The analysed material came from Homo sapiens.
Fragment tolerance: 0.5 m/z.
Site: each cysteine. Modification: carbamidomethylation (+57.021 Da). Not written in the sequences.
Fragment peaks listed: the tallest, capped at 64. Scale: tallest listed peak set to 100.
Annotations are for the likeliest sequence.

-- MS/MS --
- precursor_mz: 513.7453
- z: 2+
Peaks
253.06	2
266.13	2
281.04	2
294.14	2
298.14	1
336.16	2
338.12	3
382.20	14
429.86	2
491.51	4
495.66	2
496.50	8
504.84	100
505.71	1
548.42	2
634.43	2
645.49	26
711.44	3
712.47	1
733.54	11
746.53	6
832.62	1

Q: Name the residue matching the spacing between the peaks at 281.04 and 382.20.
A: The observed gap, 101.16, agrees with the residue mass of threonine (T), 101.05.

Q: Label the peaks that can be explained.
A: precursor-H2O 2+ (504.84); y5 (645.49); b3 (382.20); y6 (746.53); y2 (338.12); y4 (548.42); b2 (281.04)

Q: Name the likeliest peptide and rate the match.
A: [Ammonia-loss]-CHTPPLYR (0.95)